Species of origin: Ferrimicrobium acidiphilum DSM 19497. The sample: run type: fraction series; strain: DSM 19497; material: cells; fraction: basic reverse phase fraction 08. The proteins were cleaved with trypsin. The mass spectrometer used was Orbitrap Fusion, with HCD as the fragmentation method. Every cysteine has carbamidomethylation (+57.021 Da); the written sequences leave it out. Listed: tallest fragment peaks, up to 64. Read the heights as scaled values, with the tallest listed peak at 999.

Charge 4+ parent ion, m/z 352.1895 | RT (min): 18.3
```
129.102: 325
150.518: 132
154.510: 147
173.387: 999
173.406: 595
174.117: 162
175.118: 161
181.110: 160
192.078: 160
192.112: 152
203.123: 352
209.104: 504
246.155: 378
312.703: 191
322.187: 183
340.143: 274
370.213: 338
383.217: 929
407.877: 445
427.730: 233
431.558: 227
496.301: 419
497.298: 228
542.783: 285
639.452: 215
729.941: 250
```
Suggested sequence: LAHMVDDKIHAR
Certainty: near certain
Backbone bonds with an ion: 10 of 11; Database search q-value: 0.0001; Source protein: DNA-directed RNA polymerase subunit beta (rpoB, A0A0D8FWV3); Location: 1032-1043; Protein's organism: Ferrimicrobium acidiphilum; Observed mass: 1404.729 Da; Order taken from the database: M4-V5
Fragment assignments:
m/z 175.12: y(1) +R
m/z 246.16: y(2) +A
m/z 383.22: y(3) +H
m/z 192.11: y(3)(2+)
m/z 496.30: y(4) +I
m/z 312.70: y(5)(2+) +K
m/z 370.21: y(6)(2+) +D
m/z 427.73: y(7)(2+) +D
m/z 542.78: y(9)(2+) +MV
m/z 407.88: y(10)(3+) +H
m/z 431.56: y(11)(3+) +A
m/z 322.19: b(3) +LAH
m/z 181.11: int AH-CO
m/z 209.10: int AH
m/z 340.14: int AHM